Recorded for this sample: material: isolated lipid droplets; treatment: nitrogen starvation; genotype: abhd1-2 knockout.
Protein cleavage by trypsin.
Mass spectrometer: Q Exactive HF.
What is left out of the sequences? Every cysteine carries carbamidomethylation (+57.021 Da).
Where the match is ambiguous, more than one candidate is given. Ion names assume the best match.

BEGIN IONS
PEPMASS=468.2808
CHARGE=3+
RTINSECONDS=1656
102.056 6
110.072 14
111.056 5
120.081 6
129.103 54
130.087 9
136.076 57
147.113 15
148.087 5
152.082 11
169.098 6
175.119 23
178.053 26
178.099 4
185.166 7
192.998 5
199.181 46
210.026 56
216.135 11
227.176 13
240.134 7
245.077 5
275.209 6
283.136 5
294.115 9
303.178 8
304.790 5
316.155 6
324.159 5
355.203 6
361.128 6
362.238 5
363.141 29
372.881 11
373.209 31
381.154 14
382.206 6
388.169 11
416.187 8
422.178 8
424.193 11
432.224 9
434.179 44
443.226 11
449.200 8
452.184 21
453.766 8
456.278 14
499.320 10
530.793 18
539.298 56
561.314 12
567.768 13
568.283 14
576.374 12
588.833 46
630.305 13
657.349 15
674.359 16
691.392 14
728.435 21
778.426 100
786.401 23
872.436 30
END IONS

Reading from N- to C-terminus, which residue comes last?
Lysine, i.e. K.

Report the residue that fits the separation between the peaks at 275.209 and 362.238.
It works out to 87.029, which fits serine (S) (residue mass 87.032).

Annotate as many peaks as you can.
- y7, 778.426
- y10²⁺, 539.298
- y1-H2O, 129.103
- y11²⁺, 588.833
- a2, 199.181
- y10-NH3²⁺, 530.793
- y6-NH3, 674.359
- y1, 147.113
- y6, 691.392
- b2, 227.176
- y5, 576.374
- y1-NH3, 130.087
- y8²⁺, 453.766
- y2, 275.209
- y3, 362.238

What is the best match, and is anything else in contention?
LLVGNKSDLTSKK
Certainty: very high, 99%

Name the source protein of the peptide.
GTP-binding protein YPTC1 (YPTC1, Q39571), residues 117 to 129.

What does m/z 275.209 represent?
m/z 275.209 is assigned as y2, that is, the last 2 residues (KK), charge 1+.